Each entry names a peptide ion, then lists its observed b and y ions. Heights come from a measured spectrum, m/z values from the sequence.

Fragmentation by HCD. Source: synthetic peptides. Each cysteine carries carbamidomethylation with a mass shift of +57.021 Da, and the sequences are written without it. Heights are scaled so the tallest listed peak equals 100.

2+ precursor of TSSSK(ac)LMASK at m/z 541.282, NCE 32
147.11 13 y1
189.09 42 b2
234.14 25 y2
305.18 33 y3
360.21 7 y6^2+
403.73 11 y7^2+
436.22 37 y4
447.24 14 y8^2+
490.76 5 y9^2+
549.31 42 y5
719.41 27 y6
806.44 47 y7
893.48 100 y8
980.51 19 y9

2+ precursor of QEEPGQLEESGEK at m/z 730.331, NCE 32
147.11 7 y1
258.11 23 b2
276.16 1 y2
333.18 7 y3
387.15 18 b3
420.21 18 y4
537.26 49 y10^2+
549.25 20 y5
678.29 26 y6
791.38 35 y7
919.44 6 y8
976.46 25 y9
1073.51 100 y10
1202.55 16 y11
1331.60 1 y12

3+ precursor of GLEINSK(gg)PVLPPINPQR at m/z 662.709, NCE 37
171.11 19 b2
175.12 6 y1
300.16 14 b3
362.71 17 y6^2+
400.23 14 y3
411.24 50 y7^2+
413.24 3 b4
514.27 20 y4
527.28 1 b5
614.31 1 b6
627.36 13 y5
724.41 68 y6
821.46 100 y7
856.45 4 b7
934.55 8 y8
1033.62 2 y9
1052.57 2 b9
1130.67 18 y10

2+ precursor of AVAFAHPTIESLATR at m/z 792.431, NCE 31
171.11 7 b2
175.12 4 y1
242.15 15 b3
347.20 1 y3
389.22 9 b4
460.26 8 b5
494.28 5 y9^2+
547.32 6 y5
562.81 19 y10^2+
597.31 25 b6
598.33 8 y11^2+
671.86 7 y12^2+
676.36 4 y6
694.37 1 b7
707.38 13 y13^2+
756.91 1 y14^2+
789.45 3 y7
795.41 1 b8
890.49 6 y8
987.55 100 y9
1037.54 1 b10
1124.61 20 y10
1195.64 9 y11
1342.71 3 y12
1413.75 2 y13

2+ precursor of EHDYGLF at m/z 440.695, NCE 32
166.09 100 y1
267.11 21 b2
279.17 3 y2
382.14 19 b3
545.20 4 b4
602.22 57 b5
715.30 29 b6

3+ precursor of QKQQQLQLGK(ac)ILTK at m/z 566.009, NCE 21
147.11 4 y1
248.16 10 y2
321.17 4 b5^2+
351.23 7 y6^2+
361.24 7 y3
377.71 27 b6^2+
407.77 16 y7^2+
441.74 39 b7^2+
471.80 11 y8^2+
474.33 8 y4
498.29 28 b8^2+
513.28 2 b4
528.34 18 y9^2+
592.37 7 y10^2+
641.34 6 b5
644.43 3 y5
656.40 4 y11^2+
701.46 100 y6
720.43 2 y12^2+
724.93 7 b12^2+
754.42 9 b6
784.48 3 y13^2+
814.54 88 y7
942.60 40 y8
1055.68 4 y9

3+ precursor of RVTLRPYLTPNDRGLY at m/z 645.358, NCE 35
182.08 100 y1
256.18 3 b2
295.17 17 y2
313.71 46 b5^2+
357.22 9 b3
369.18 5 y6^2+
417.71 17 y7^2+
443.77 7 b7^2+
468.23 4 y8^2+
500.31 11 b8^2+
508.29 47 y4
550.83 35 b9^2+
623.31 11 y5
656.38 16 b11^2+
713.89 71 b12^2+
737.36 7 y6
834.41 67 y7
839.95 20 y14^2+
889.48 25 y15^2+
935.46 26 y8
1048.54 10 y9
1308.66 17 y11

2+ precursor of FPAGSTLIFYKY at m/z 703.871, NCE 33
182.08 16 y1
245.13 56 b2
310.18 100 y2
316.17 19 b3
373.19 10 b4
460.22 5 b5
473.24 30 y3
561.27 7 b6
620.31 52 y4
630.34 90 y11^2+
674.35 31 b7
733.39 18 y5
787.43 58 b8
846.48 8 y6
934.50 17 b9
947.52 8 y7
1034.56 8 y8
1091.58 39 y9
1097.57 6 b10
1162.61 50 y10
1259.67 11 y11